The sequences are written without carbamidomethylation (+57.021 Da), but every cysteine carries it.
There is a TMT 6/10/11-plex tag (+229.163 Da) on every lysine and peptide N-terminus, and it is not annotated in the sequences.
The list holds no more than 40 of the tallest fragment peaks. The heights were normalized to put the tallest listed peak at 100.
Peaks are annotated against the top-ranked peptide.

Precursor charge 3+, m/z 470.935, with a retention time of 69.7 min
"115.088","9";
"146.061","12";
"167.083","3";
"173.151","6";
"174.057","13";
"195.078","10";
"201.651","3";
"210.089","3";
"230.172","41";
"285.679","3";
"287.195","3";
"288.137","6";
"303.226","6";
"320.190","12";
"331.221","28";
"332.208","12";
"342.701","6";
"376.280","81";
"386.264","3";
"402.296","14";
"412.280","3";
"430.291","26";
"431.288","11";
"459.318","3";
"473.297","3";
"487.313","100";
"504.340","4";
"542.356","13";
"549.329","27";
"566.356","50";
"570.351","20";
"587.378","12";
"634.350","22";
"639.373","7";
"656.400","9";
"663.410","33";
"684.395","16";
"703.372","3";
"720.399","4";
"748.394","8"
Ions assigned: 487.313 (b3) | 376.280 (y1) | 566.356 (y2) | 230.172 (intact tag) | 663.410 (y3) | 331.221 (b1) | 549.329 (y2-NH3) | 430.291 (b2) | 634.350 (b4) | 570.351 (b4-CH4SO) | 684.395 (b5-CH4SO) | 402.296 (a2) | 332.208 (y3²⁺) | 748.394 (b5) | 303.226 (a1) | 288.137 (PW(kyn) internal) | 720.399 (a5) | 412.280 (b2-H2O) | 459.318 (a3)
Peptide: TVGM(ox)NPW(kyn)K (90%)
Modifications: oxidation on M4 and oxidation to kynurenine on W7
Elemental formula: C57[13C]8H105N13[15N]2O17S
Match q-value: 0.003
From protein: Malate dehydrogenase (Oxaloacetate-decarboxylating) (NADP(+)) (Dhaf_3085, B8G047)
Protein positions: 231-238
Protein's organism: Desulfitobacterium hafniense

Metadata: Species: Desulfitobacterium hafniense DCB-2. Sample conditions: strain: DCB-2; material: cells; extract: OFF-Gel peptide fraction; fraction: 12. enzyme=trypsin. Precursors were fragmented using HCD; instrument: Orbitrap Fusion Lumos.